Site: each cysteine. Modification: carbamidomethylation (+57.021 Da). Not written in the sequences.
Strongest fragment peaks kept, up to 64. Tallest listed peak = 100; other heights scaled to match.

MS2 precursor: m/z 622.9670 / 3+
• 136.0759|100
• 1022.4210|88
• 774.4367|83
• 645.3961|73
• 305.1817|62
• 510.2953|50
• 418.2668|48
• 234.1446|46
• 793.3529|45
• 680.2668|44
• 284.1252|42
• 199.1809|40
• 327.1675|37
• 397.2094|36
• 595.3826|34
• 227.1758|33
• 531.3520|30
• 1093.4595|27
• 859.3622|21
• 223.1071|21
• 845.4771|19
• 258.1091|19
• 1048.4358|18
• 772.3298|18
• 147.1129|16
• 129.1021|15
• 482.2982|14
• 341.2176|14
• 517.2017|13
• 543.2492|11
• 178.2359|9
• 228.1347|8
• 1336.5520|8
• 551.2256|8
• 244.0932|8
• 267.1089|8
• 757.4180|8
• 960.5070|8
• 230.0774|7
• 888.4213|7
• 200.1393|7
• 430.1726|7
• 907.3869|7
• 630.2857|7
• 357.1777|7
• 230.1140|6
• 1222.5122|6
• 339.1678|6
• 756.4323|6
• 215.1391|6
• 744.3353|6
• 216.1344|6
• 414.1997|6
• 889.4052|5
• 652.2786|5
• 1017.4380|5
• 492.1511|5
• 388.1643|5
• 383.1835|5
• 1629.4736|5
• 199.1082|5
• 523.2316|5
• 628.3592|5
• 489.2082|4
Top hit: YSYHEINDAENLLASK (confidence 99%)
PTMs: none
Formula: C82H123N21O29
Theoretical neutral mass: 1865.8796 Da
Share of listed intensity explained: 71%
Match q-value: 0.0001
From protein: Nesprin-1-like isoform X1 (LOC113497210, A0A7E5VVT2)
Position in protein: 9926-9941
Neutral mass: 1865.879 Da
Residues the ladder does not order: Y1-H4
Annotation:
• 136.0759|100 "immonium Y"
• 1022.4210|88 "b8"
• 774.4367|83 "y7"
• 645.3961|73 "y6"
• 305.1817|62 "y3"
• 510.2953|50 "?"
• 418.2668|48 "y4"
• 234.1446|46 "y2"
• 793.3529|45 "b6"
• 680.2668|44 "b5"
• 284.1252|42 "?"
• 199.1809|40 "internal LL-CO"
• 327.1675|37 "?"
• 397.2094|36 "?"
• 595.3826|34 "?"
• 227.1758|33 "internal LL"
• 531.3520|30 "y5"
• 1093.4595|27 "b9"
• 859.3622|21 "?"
• 223.1071|21 "a2"
• 845.4771|19 "y8"
• 258.1091|19 "?"
• 1048.4358|18 "?"
• 772.3298|18 "?"
• 147.1129|16 "y1"
• 129.1021|15 "y1-H2O"
• 482.2982|14 "?"
• 341.2176|14 "internal NLL"
• 517.2017|13 "internal SYHE"
• 543.2492|11 "?"
• 178.2359|9 "?"
• 228.1347|8 "internal IN"
• 1336.5520|8 "b11"
• 551.2256|8 "b4"
• 244.0932|8 "internal EN"
• 267.1089|8 "b4-H2O^2+"
• 757.4180|8 "y7-NH3"
• 960.5070|8 "y9"
• 230.0774|7 "internal ND"
• 888.4213|7 "?"
• 200.1393|7 "internal IN-CO"
• 430.1726|7 "internal YHE"
• 907.3869|7 "b7"
• 630.2857|7 "?"
• 357.1777|7 "internal EIN"
• 230.1140|6 "?"
• 1222.5122|6 "b10"
• 339.1678|6 "internal EIN-H2O"
• 756.4323|6 "y7-H2O"
• 215.1391|6 "?"
• 744.3353|6 "?"
• 216.1344|6 "y2-H2O"
• 414.1997|6 "internal INDA"
• 889.4052|5 "?"
• 652.2786|5 "?"
• 1017.4380|5 "?"
• 492.1511|5 "?"
• 388.1643|5 "internal SYH"
• 383.1835|5 "?"
• 1629.4736|5 "?"
• 199.1082|5 "?"
• 523.2316|5 "a4"
• 628.3592|5 "y6-NH3"
• 489.2082|4 "?"

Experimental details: The study's record names Spodoptera frugiperda and Trichoplusia ni. Conditions of this sample: strain: High Five; material: cells; extract: tryptic peptides, high pH reversed-phase prefractionated; method: MaxQuant Andromeda peak list, HCD FTMS. Digestion protease: trypsin. Peaks come from MaxQuant's processed lists, in which most multiply charged fragments are given as 1+.